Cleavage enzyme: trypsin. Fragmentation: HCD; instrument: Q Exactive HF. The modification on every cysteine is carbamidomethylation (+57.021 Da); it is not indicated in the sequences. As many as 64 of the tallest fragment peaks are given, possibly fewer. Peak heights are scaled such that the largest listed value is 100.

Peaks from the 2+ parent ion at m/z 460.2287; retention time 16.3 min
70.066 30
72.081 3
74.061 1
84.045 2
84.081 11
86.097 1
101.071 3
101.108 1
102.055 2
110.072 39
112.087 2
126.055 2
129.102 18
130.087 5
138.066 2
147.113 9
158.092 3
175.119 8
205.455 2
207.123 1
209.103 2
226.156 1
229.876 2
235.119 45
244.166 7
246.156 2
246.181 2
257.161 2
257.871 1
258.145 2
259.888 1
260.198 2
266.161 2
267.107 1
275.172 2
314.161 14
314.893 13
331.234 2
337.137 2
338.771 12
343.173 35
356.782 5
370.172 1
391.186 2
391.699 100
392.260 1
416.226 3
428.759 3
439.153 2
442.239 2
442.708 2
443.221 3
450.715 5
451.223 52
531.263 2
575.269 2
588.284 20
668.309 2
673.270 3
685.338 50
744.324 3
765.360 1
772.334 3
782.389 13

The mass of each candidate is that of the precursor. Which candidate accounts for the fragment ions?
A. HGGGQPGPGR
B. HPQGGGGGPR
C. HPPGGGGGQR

C (HPPGGGGGQR). b and y ions with a match: 3 for A, 6 for B and 8 for C.

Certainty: very high
Ion assignments:
  70.066 Imm-P
  84.045 Imm-Q-NH3
  101.071 Imm-Q
  110.072 Imm-H
  112.087 Imm-R-NH3
  158.092 y1-NH3
  175.119 y1
  207.123 a2
  235.119 b2
  314.161 b3-H2O
  343.173 y8++
  391.699 y9++
  451.223 precursor-H2O++
  531.263 y6
  588.284 y7
  668.309 y8-NH3
  685.338 y8
  765.360 y9-NH3
  782.389 y9